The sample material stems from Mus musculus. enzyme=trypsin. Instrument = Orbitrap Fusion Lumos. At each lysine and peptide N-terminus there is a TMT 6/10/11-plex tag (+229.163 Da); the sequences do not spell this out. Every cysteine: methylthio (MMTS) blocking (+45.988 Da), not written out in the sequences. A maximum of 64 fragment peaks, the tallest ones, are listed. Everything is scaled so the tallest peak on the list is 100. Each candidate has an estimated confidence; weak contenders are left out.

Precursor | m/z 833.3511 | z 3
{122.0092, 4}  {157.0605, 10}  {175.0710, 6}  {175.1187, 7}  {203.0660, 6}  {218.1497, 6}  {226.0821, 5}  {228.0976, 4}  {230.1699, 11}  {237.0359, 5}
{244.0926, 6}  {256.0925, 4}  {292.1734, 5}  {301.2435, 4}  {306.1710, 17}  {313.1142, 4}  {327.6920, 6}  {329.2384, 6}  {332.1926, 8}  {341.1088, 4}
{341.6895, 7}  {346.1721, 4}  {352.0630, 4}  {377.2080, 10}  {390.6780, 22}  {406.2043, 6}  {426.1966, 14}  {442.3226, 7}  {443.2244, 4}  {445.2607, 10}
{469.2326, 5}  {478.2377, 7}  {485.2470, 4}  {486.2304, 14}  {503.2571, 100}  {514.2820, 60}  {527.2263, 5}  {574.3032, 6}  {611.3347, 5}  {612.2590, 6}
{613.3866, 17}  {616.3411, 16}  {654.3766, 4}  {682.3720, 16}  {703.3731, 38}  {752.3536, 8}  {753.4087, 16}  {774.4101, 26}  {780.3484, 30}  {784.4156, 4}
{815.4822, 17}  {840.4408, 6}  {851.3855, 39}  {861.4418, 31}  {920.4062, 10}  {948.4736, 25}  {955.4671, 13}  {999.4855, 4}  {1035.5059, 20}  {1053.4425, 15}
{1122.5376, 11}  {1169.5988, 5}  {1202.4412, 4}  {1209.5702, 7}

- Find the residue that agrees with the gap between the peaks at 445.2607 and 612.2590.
  The residue matching the gap of 166.9983 is serine (S) with phosphorylation, residue mass 166.9984.

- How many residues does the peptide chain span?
  23 residues.

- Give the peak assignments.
  157.0605 -> internal SS-H2O; 175.0710 -> internal SS; 175.1187 -> y1; 203.0660 -> internal SD; 230.1699 -> whole tag; 237.0359 -> internal CS; 352.0630 -> internal SDC; 406.2043 -> y4; 445.2607 -> b2; 485.2470 -> y5-H2O; 486.2304 -> y5-NH3; 503.2571 -> y5; 514.2820 -> b3-H3PO4; 611.3347 -> b4-H3PO4; 612.2590 -> b3; 616.3411 -> y6; 682.3720 -> b5-H3PO4; 703.3731 -> y7; 752.3536 -> a5; 753.4087 -> b6-H3PO4; 774.4101 -> y8; 780.3484 -> b5; 840.4408 -> b7-H3PO4; 851.3855 -> b6; 861.4418 -> y9; 920.4062 -> b7-H2O; 948.4736 -> y10; 955.4671 -> b8-H3PO4; 1035.5059 -> y11; 1053.4425 -> b8; 1122.5376 -> y12; 1202.4412 -> b9; 1209.5702 -> y13

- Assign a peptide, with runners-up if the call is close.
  {"SQS(+79.97)PAASDCSSSSSSASLPSSGR": "98%"}

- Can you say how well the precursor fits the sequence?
  The error is +0.5 ppm, given a calculated m/z of 833.3506.